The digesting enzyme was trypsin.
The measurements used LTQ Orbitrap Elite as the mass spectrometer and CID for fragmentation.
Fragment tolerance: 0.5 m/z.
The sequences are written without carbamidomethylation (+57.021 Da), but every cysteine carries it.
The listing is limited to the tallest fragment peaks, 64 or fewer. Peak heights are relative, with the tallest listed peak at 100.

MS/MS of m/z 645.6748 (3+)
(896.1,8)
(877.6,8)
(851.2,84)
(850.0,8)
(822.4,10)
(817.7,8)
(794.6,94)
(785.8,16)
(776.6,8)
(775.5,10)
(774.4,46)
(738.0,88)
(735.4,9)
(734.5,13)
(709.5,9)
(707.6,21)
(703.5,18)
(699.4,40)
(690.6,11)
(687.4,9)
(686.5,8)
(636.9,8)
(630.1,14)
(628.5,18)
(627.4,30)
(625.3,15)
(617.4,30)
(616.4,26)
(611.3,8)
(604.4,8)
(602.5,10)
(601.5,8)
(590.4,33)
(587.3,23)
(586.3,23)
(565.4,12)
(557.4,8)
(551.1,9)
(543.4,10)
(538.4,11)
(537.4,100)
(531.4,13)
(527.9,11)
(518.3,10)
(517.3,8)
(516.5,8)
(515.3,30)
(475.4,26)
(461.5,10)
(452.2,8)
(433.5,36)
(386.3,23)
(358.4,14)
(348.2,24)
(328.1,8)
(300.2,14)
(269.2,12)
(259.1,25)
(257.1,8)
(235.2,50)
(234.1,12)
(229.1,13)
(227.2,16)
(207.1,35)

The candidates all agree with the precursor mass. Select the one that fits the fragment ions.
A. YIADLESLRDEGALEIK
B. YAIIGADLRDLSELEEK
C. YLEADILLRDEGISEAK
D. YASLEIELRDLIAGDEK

Answer: B
Matches (b and y ions) = 4 for A, 13 for B, 3 for C and 6 for D.

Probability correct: 0.99
Assigned peaks: 734.5 [y6] | 616.4 [y10++] | 738.0 [y13++] | 794.6 [y14++] | 851.2 [y15++] | 235.2 [b2] | 348.2 [b3] | 601.5 [b11++] | 259.1 [y2-NH3] | 686.5 [b7-H2O] | 207.1 [a2] | 518.3 [y4 or b5] | 709.5 [y12++ or b13++]